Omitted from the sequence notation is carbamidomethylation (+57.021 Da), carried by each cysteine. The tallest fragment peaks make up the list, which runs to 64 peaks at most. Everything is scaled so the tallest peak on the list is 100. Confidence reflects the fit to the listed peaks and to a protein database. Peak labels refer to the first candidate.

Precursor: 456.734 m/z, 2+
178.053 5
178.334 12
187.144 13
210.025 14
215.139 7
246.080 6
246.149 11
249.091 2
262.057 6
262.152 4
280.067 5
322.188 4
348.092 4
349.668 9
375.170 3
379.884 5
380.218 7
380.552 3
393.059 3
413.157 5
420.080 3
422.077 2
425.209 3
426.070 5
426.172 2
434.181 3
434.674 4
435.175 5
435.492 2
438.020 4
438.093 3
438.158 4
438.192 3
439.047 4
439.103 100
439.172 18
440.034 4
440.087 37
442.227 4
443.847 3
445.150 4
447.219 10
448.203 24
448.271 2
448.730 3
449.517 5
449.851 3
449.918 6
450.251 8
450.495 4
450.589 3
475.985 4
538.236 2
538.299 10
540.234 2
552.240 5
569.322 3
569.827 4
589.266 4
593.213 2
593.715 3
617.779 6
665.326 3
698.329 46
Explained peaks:
262.15  y2
538.30  y4
698.33  y5
349.67  y5 2+
215.14  b2
375.17  b3
538.24  b4
187.14  a2
Top candidate: TLCYISR
Certainty: 80%
Lower-ranked matches: none of these (20%)
Precursor neutral mass: 911.453 Da

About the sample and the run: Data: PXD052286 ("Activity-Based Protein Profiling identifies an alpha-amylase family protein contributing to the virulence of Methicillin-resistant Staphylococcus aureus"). The biological material was derived from Staphylococcus aureus. Sample details: strain: USA300 JE2; material: cells; medium: tryptic soy agar with 100 mM MgCl2; time: 24 h growth; extract: streptavidin enrichment of probe-labelled proteins. The sample was digested using trypsin. Spectra from LTQ Orbitrap, fragmentation method CID.